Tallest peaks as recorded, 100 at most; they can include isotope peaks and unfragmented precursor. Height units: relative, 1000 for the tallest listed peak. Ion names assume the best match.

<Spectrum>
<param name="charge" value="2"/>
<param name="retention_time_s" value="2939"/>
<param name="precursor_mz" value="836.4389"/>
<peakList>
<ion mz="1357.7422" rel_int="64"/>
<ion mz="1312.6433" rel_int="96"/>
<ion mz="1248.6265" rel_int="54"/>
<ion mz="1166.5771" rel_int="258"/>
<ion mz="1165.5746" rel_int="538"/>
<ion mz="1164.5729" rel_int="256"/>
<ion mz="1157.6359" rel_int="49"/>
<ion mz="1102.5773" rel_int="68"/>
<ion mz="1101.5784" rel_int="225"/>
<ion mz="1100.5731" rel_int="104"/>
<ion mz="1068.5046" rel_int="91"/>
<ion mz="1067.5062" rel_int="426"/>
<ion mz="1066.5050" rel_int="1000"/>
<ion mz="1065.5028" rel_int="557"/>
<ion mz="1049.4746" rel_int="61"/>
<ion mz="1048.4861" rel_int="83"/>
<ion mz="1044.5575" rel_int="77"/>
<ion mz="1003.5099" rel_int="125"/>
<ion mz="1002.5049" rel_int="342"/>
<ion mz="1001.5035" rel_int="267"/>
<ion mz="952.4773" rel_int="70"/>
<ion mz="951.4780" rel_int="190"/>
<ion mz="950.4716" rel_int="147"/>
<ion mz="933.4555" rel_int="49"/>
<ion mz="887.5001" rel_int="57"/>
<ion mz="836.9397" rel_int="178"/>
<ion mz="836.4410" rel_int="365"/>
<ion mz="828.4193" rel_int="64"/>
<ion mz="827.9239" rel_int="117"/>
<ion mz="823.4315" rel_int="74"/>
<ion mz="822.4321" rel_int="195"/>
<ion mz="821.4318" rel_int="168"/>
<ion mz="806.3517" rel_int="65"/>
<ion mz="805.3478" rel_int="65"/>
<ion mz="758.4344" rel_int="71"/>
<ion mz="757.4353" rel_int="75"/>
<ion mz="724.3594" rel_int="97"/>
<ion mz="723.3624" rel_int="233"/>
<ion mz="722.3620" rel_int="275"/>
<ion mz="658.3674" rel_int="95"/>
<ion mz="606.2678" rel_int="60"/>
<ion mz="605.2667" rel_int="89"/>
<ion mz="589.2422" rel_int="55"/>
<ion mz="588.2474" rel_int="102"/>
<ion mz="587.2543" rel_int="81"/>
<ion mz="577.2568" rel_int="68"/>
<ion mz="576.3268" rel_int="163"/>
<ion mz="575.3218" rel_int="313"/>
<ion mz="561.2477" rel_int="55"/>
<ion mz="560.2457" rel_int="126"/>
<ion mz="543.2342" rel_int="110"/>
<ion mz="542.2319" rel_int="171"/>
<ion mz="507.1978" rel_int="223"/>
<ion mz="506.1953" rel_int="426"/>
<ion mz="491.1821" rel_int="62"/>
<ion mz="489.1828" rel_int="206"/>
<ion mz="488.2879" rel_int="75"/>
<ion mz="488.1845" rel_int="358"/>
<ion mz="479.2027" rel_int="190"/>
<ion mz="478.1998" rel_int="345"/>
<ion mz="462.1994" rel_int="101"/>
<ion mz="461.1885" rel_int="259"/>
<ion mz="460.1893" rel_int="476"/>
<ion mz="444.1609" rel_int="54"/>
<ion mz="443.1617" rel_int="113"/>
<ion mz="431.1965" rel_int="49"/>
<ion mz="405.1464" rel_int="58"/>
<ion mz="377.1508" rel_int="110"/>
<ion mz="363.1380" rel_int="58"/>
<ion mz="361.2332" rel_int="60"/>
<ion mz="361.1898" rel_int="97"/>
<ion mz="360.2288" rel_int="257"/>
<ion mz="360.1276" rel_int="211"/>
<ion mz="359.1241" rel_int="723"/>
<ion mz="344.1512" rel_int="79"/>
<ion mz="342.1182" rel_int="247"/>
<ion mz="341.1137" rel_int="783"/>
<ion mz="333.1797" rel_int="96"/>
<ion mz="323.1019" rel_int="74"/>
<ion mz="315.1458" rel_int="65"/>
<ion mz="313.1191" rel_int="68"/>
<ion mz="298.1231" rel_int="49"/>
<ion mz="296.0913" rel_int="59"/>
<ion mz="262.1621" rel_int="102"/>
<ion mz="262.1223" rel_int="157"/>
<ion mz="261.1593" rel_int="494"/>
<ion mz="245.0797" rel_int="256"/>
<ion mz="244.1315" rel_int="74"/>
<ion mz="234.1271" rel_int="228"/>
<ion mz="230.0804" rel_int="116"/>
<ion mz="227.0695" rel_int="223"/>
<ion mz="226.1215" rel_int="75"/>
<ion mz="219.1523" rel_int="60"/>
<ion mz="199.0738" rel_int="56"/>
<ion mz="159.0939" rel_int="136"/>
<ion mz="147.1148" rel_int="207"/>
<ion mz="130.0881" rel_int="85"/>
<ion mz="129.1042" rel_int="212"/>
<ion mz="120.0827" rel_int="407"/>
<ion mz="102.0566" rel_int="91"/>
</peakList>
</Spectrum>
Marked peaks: y1 +K 147.1148, y3 +GE 333.1797, y9 1044.5575, y10 +I 1157.6359, y12 +EA 1357.7422, b2 +WQ 315.1458, y1-H2O 129.1042, y1-NH3 130.0881, b2-NH3 298.1231, precursor-NH3²⁺ 827.9239, precursor²⁺ 836.4410, imm(E) 102.0566, imm(W) 159.0939, precursor-NH3²⁺ isotope 828.4193, precursor²⁺ isotope 836.9397
Suggested sequence: WQEAINHYLALGEK
Confidence: very likely
Mods: none
Calculated mass: 1670.8417 Da
Error: +12.9 ppm
Matched intensity: 10%
Observed mass: 1670.863 Da
Apparently also in the isolation window: EDNFVDEVM(ox)SQVNK (2+), giving b2 245.0797, y2 261.1593, b3 359.1241, y3 360.2288, y4 488.2879, b4 506.1953, y5 575.3218, b5 605.2667, y6 722.3620, y7 821.4318, y8 950.4716, y9 1065.5028, y10 1164.5729

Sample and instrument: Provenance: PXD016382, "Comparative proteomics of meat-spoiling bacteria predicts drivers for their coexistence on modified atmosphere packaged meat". Sample details: material: bacterial cells; medium: meat simulation medium; time: exponential growth phase. The sample was digested using trypsin. Acquired on Q Exactive HF-X with HCD.